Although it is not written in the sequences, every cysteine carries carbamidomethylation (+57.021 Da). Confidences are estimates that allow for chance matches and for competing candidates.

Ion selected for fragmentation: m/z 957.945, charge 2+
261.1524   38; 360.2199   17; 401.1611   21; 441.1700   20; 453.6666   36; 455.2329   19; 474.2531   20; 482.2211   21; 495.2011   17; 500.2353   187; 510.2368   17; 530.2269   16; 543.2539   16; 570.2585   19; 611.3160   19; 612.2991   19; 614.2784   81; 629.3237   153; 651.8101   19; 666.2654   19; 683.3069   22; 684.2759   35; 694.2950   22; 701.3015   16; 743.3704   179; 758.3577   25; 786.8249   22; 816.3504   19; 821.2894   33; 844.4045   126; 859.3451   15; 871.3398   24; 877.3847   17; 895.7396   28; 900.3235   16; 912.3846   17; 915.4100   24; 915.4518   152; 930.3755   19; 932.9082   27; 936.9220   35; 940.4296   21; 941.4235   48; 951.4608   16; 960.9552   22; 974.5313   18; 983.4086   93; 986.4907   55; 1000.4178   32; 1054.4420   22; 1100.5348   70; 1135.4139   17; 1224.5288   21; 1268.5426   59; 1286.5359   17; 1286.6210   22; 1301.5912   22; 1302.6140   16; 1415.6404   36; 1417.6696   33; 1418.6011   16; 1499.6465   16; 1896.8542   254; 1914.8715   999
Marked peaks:
261.15  y2+ +NK
360.22  y3+ +V
629.32  y6+ +PN(deam)G
743.37  y7+ +N
844.40  y8+ +T
915.45  y9+ +A
986.49  y10+ +A
1100.53  y11+ +N
1301.59  y13+ +SN
1415.64  y14+ +N
401.16  b4+
500.24  b5+ +V
614.28  b6+ +N
701.30  b7+ +S
1000.42  b10+ +NNA
1286.54  b13+ +ATN
612.30  y6-NH3+
482.22  b5-H2O+
683.31  b7-H2O+
684.28  b7-NH3+
912.38  b9-NH3+
983.41  b10-NH3+
1054.44  b11-NH3+
1268.54  b13-H2O+
1914.87  parent+
Best hit: DGLDVNSNNAATNPN(deam)GVNK (0.90)
PTMs: deamidation on N15
Molecular formula: C76H123N25O33
Calculated mass: 1913.8715 Da
Intensity explained: 70%
Backbone bonds with an ion: 12 of 18
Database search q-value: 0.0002
Organism: Flavobacterium johnsoniae

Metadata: The biological source of the sample is Flavobacterium johnsoniae. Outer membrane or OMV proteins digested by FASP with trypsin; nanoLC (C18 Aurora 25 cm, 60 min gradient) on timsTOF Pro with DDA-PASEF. Conditions of this sample: medium: CYE medium. Digestion was done with trypsin. MS instrument: timsTOF Pro.